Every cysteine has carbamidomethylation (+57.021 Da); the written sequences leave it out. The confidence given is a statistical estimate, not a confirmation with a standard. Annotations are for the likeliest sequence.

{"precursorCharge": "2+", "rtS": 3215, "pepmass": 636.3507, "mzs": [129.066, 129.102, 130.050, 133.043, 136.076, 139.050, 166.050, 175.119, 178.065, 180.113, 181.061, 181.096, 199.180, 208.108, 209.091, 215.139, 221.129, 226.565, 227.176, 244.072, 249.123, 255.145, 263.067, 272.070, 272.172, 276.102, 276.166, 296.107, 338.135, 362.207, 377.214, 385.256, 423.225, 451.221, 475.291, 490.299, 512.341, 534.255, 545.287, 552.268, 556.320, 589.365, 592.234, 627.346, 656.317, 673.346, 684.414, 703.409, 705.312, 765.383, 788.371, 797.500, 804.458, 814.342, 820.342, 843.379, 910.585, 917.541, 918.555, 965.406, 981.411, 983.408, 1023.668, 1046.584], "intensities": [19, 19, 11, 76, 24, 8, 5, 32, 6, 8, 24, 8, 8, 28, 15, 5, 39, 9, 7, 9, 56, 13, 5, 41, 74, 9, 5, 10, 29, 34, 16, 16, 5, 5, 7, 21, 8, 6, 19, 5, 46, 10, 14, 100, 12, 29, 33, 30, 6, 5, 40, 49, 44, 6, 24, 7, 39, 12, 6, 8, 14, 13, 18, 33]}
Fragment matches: y1+ at 175.119 | y2+ at 276.166 | y3+ at 377.214 | y4+ at 490.299 | y5+ at 589.365 | y6+ at 703.409 | y7+ at 804.458 | y8+ at 917.541 | y9+ at 1046.584 | b2-H2O+ at 208.108 | b2-NH3+ at 209.091 | b3-NH3+ at 338.135 | b4-NH3+ at 451.221 | b5-NH3+ at 552.268 | b7-NH3+ at 765.383 | prec-H2O++ at 627.346
Likeliest peptide: QPELTNVITTR (prob. 99%)
Mods: none
Chemical formula: C54H94N16O19
Theoretical neutral mass: 1270.6881 Da
Precursor error: -1.0 ppm
Cleavages seen: 9 of 10
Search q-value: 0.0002

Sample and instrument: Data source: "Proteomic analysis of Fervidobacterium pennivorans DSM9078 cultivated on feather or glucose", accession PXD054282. Organism of origin: Fervidobacterium pennivorans DSM 9078. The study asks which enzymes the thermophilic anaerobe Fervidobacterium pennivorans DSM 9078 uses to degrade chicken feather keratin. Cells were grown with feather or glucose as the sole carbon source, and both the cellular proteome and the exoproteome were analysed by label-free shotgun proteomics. Sample details: strain: DSM 9078; genome: CP003260. Protease: trypsin. Data were collected on Orbitrap Exploris 480.